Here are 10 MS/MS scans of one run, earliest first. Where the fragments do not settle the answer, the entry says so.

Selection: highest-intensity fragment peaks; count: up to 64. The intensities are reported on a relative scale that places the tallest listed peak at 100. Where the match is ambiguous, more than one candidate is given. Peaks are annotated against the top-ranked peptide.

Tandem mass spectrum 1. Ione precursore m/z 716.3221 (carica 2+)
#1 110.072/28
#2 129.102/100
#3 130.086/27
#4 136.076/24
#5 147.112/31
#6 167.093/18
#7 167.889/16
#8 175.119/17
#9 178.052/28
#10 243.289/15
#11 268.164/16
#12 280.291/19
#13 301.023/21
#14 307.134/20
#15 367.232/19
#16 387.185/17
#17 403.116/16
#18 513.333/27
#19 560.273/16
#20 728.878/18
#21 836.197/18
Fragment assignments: no ion series assigned
Sequences that fit: unknown

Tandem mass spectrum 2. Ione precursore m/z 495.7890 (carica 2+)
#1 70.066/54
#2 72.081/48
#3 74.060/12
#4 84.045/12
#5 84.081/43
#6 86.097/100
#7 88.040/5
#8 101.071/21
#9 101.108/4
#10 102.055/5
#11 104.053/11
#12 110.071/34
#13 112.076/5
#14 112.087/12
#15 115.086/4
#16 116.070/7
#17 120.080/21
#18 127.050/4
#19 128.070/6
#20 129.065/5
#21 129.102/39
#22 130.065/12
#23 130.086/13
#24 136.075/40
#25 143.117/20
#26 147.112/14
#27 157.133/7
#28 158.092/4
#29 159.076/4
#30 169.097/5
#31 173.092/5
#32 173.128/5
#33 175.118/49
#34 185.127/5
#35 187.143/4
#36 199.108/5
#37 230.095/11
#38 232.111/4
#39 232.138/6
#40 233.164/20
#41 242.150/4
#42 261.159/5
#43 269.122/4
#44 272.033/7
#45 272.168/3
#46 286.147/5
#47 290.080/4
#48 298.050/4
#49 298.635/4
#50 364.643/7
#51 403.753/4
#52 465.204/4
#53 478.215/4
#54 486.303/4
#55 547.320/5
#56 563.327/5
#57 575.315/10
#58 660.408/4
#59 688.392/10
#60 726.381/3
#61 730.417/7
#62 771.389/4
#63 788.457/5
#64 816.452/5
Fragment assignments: no ion series assigned
Sequences that fit: no reliable match

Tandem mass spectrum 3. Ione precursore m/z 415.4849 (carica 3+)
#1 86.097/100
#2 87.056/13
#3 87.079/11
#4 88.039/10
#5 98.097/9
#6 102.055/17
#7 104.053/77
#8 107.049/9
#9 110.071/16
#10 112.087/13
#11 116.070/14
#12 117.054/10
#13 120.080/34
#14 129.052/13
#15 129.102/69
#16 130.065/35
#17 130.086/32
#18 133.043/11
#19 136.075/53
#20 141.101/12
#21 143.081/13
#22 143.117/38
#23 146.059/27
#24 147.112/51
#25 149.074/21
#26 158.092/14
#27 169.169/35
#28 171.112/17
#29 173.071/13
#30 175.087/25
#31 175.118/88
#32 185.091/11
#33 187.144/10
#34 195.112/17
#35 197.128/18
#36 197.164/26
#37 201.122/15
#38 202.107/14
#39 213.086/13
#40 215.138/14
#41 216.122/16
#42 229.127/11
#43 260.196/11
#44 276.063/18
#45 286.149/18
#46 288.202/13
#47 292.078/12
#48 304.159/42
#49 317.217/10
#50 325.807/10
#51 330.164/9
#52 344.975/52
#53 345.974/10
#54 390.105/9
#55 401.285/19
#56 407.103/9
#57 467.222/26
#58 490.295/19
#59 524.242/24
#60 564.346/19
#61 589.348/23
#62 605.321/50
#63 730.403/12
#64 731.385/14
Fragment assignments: no ion series assigned
Sequences that fit: none found

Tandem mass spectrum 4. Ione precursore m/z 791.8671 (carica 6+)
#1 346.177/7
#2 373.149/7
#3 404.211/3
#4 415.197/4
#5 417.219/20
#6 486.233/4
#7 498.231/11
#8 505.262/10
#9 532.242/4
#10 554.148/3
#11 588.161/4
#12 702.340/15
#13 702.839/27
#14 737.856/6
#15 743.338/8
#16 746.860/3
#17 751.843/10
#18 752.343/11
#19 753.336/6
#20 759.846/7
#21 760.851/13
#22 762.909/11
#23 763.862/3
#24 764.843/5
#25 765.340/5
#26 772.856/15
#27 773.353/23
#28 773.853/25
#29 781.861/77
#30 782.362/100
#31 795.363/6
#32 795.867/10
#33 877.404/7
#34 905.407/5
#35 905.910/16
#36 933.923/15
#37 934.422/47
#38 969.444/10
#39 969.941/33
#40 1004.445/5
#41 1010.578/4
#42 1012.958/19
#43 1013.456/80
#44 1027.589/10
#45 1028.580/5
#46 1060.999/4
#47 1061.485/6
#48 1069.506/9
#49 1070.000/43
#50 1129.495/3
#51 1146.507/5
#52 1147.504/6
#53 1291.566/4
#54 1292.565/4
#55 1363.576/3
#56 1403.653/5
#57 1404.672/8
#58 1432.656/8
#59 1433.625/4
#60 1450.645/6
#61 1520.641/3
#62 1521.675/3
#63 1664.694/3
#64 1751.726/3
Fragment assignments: no ion series assigned
Sequences that fit: no reliable match

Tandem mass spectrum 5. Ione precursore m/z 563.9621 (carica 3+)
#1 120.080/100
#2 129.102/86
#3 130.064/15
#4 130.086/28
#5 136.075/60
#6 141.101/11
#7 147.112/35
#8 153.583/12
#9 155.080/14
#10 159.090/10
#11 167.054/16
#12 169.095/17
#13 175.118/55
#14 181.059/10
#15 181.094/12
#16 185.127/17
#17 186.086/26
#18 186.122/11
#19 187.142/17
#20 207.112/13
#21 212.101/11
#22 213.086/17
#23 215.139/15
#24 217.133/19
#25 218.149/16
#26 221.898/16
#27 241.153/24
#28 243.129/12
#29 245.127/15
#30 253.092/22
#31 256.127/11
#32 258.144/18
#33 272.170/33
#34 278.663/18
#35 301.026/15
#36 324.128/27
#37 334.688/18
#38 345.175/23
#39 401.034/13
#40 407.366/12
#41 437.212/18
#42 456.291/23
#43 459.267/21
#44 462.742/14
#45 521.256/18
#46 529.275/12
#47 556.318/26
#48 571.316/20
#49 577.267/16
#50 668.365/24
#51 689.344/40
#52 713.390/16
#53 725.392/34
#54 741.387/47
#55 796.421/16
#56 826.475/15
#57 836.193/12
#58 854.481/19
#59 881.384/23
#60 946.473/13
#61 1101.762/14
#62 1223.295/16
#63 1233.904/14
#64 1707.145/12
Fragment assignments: 147.112 y1+, 218.149 y2+, 521.256 y5+, 689.344 y7+, 345.175 y7++, 741.387 b7+, 854.481 b8+, 129.102 y1-H2O+, 130.086 y1-NH3+, 713.390 a7+, 826.475 a8+, 256.127 internal-PAS, 120.080 F immonium
Sequences that fit:
1. ARGDVIEIFPASSEAK (0.90)
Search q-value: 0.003

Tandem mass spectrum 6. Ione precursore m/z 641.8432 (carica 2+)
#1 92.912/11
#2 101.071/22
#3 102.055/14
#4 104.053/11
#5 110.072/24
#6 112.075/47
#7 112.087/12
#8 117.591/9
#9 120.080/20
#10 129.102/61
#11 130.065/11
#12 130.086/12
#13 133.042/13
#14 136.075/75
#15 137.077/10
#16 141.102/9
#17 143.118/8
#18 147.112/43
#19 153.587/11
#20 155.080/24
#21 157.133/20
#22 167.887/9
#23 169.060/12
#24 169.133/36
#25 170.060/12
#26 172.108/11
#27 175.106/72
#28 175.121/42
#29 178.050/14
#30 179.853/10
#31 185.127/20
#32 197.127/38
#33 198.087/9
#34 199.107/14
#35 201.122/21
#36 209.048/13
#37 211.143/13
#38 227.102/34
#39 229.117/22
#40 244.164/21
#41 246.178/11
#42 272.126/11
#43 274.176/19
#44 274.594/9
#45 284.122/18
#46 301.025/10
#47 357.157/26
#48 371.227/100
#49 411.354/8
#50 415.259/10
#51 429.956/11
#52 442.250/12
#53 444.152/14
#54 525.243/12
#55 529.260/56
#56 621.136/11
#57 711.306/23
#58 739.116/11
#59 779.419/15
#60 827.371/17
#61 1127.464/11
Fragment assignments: no ion series assigned
Sequences that fit: no confident match

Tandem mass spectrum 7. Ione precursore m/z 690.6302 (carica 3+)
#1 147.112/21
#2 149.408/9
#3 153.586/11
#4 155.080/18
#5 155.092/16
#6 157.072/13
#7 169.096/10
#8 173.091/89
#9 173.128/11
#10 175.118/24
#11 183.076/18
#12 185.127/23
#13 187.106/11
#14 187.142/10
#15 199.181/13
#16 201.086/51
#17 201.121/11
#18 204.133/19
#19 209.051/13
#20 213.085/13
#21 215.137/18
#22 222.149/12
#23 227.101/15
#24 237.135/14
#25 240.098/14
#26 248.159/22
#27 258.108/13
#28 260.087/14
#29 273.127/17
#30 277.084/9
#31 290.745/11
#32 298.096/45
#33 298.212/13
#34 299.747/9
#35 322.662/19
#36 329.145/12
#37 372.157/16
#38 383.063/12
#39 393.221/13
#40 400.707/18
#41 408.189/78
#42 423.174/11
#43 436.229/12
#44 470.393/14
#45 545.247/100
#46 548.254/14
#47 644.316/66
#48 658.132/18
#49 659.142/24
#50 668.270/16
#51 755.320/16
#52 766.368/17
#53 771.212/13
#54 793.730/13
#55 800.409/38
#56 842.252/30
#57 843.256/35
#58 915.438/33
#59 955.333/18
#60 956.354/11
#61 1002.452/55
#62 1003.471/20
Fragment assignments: no ion series assigned
Sequences that fit: not identified

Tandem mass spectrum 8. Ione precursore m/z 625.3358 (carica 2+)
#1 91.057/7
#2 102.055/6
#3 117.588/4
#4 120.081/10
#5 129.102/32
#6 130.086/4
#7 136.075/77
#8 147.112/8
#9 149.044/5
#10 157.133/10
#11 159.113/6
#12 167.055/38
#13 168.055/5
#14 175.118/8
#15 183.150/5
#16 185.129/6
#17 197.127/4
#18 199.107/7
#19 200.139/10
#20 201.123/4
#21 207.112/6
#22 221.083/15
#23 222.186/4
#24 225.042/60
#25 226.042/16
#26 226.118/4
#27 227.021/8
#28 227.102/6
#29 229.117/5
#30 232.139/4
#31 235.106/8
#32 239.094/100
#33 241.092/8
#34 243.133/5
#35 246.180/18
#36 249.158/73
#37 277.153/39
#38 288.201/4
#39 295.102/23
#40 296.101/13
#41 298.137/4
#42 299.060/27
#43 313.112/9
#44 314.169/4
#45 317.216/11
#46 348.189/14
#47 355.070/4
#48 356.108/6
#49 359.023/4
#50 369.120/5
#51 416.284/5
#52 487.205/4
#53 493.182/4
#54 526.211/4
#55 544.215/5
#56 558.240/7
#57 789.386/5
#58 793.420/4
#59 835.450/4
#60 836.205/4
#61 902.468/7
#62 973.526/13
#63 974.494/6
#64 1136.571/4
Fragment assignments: no ion series assigned
Sequences that fit: unassigned

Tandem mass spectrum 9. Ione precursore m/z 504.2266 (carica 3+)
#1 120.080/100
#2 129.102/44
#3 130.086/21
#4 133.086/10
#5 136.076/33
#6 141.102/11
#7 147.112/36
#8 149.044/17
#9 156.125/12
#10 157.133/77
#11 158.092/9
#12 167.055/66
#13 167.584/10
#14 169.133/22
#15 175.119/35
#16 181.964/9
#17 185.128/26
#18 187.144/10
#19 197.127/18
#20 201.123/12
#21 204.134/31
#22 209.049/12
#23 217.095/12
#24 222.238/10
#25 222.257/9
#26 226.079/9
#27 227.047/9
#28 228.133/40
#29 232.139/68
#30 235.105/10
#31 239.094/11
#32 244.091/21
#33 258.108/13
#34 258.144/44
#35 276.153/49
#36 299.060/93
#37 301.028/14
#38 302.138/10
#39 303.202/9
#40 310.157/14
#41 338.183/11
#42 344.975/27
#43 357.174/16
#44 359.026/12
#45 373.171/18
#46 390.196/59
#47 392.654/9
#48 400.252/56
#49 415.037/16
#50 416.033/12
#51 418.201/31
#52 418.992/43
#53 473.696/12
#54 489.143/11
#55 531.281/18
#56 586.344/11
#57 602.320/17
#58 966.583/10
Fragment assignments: no ion series assigned
Sequences that fit: no reliable match

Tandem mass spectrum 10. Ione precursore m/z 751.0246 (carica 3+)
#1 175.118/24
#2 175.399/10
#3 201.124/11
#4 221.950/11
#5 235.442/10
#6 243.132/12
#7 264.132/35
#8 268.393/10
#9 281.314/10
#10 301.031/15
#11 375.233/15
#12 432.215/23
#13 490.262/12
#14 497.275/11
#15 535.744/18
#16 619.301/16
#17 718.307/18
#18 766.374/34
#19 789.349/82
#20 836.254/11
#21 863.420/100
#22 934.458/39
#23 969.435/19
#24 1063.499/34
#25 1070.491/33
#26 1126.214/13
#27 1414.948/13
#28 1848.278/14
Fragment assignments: no ion series assigned
Sequences that fit: unknown

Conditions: The origin of the sample is Nitrospira moscoviensis. Sample conditions: run type: fraction series; strain: M-1; genome: NZ_CP011801.1; material: cells; medium: NOB mineral salts medium with nitrite; setting: membrane bioreactor, steady state; extract: soluble protein fraction, high pH reversed-phase fractionated; fraction: high pH fraction 3. Cleavage enzyme: trypsin. Tandem mass spectra were obtained on Q Exactive.